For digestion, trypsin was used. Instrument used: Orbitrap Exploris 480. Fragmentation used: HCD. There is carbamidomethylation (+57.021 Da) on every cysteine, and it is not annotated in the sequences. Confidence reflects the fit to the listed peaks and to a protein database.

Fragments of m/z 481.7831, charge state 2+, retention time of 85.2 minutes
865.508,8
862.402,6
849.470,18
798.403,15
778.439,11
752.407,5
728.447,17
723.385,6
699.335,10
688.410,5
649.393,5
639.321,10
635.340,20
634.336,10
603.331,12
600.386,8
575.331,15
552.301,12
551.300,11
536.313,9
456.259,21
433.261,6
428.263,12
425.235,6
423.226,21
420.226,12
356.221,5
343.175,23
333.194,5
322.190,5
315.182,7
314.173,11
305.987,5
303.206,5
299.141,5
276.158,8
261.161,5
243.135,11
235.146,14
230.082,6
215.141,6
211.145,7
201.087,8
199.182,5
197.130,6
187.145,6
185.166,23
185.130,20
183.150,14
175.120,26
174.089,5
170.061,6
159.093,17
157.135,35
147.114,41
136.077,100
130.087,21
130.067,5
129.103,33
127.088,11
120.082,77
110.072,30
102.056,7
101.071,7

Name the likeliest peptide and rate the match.
LAELIFEK
Conf.: 99%

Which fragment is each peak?
ion	m/z
y1 +K	147.114
y2 +E	276.158
y3 +F	423.226
y4 +I	536.313
y5 +L	649.393
y6 +E	778.439
y7 +A	849.470
b2 +LA	185.130
b3 +E	314.173
y1-H2O	129.103
y1-NH3	130.087
a2	157.135
internal ELI	356.221
E immonium	102.056
F immonium	120.082

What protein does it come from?
Actin-like protein 6A (101741323, A0A8R1WRV6), residues 145 to 152.